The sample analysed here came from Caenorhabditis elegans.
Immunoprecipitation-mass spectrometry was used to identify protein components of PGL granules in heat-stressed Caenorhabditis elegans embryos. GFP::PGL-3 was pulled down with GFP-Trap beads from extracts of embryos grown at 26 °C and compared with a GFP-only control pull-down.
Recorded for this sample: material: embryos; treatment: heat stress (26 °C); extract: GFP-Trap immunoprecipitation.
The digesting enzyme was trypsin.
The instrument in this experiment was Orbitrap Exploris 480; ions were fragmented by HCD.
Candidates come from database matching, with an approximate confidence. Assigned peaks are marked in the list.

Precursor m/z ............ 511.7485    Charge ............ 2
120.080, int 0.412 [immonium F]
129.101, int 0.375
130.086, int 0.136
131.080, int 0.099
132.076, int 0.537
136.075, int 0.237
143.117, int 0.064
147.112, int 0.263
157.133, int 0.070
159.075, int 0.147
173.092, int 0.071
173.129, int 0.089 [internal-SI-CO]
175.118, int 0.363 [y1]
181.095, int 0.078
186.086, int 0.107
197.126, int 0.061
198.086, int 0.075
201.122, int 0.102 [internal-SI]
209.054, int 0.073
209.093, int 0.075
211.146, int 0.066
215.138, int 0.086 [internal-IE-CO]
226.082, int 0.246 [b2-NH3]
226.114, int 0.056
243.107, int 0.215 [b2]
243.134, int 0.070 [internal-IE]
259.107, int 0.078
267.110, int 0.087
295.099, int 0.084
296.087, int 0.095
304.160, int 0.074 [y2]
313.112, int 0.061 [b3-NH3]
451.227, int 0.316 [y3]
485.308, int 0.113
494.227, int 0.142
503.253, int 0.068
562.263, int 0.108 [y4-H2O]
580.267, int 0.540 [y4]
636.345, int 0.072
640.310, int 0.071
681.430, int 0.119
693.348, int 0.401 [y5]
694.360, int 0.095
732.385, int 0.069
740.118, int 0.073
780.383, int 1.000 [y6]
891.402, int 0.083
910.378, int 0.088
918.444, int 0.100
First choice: NQSIEFER, 99%
Modifications: none
Precursor error: -0.4 ppm
Explained intensity: 50%
Backbone bonds with an ion: 6 of 7
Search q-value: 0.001
Protein's organism: Caenorhabditis elegans
Precursor neutral mass: 1021.482 Da
Residues the ladder does not order: N1-Q2